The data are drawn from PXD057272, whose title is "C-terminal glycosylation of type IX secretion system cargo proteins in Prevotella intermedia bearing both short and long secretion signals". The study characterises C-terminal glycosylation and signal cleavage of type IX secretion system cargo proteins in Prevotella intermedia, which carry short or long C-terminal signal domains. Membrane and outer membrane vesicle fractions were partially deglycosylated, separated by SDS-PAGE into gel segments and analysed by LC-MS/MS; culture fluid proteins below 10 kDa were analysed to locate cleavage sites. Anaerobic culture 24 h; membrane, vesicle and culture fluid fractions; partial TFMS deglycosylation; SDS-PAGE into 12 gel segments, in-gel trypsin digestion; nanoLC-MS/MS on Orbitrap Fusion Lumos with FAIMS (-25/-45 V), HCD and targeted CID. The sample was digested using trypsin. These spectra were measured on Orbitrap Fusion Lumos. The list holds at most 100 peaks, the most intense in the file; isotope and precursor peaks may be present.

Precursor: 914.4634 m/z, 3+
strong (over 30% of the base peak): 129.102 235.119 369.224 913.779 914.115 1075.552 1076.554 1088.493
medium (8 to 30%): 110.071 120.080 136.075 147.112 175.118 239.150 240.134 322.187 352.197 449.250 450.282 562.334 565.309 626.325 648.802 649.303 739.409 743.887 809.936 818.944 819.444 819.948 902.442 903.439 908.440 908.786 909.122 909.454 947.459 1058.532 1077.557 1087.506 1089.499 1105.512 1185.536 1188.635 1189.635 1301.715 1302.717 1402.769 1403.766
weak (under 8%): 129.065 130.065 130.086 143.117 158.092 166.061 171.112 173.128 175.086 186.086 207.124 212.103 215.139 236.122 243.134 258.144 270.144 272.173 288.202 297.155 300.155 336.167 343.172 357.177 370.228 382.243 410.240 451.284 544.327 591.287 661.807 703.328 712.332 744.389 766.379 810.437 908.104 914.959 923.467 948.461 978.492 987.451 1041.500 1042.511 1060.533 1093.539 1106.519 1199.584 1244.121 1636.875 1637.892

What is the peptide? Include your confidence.
QKGLEFTDADPHTLLPNALDDFRK
P(correct): 99%
Not ruled out: n/a

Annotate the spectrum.
110.071  immonium H
120.080  b2-H2O^2
129.102  y1-H2O
130.086  y1-NH3
143.117  internal GL-CO
147.112  y1
158.092  internal NA-CO
171.112  internal GL
186.086  internal NA
207.124  internal PH-CO
212.103  internal PN
215.139  internal TL
235.119  internal PH
236.122  internal PH isotope
239.150  b2-H2O
240.134  b2-NH3
243.134  internal LE
270.144  b5-NH3^2
297.155  b3-NH3
300.155  internal GLE
336.167  internal PHT
352.197  b6^2
410.240  b4-NH3
449.250  internal PHTL
450.282  y3
451.284  y3 isotope
562.334  internal PHTLL
565.309  y4
661.807  b12-NH3^2
712.332  b13-NH3^2
809.936  y14-H2O^2
810.437  y14-H2O^2 isotope
818.944  y14^2
819.444  y14^2 isotope
819.948  y14^2 2nd isotope
908.786  precursor-NH3^3
909.122  precursor-NH3^3 isotope
909.454  precursor-NH3^3 2nd isotope
978.492  y8
1058.532  y9-NH3
1075.552  y9
1076.554  y9 isotope
1077.557  y9 2nd isotope
1087.506  b10-H2O
1088.493  b10-NH3
1089.499  b10-NH3 isotope
1093.539  y19^2
1105.512  b10
1106.519  b10 isotope
1185.536  b11-NH3
1188.635  y10
1189.635  y10 isotope
1301.715  y11
1302.717  y11 isotope
1402.769  y12
1403.766  y12 isotope
1636.875  y14

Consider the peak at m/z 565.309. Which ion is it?
The peak at m/z 565.309 is assigned to y4, which represents the last 4 residues (DFRK), charge 1+.

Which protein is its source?
Oxaloacetate decarboxylase (CUB97_02835, A0A2M8M7V3), residues 416 to 439 (other genes whose proteins hold it: 10).